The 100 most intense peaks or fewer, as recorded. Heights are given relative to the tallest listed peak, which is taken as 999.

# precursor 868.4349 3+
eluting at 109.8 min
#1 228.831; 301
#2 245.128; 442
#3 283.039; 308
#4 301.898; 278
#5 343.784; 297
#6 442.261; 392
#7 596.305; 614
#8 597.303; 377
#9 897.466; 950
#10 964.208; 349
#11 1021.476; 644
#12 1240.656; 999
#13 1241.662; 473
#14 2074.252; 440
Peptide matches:
* GQNSFRPSFPASSPFVTTVGGTSFK (confidence 60%)
Observed mass: 2602.283 Da
Peak labels: {"1240.656": "y12", "897.466": "y9", "1021.476": "b9", "596.305": "y6", "1241.662": "y12 iso1", "245.128": "internal-FP", "597.303": "y6 iso1"}

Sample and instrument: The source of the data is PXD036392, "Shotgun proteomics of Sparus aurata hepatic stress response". Organism of origin: Sparus aurata. Recorded for this sample: material: liver; trial: net handling; time: 45 days. Proteolysis: trypsin. Data were collected on Q Exactive.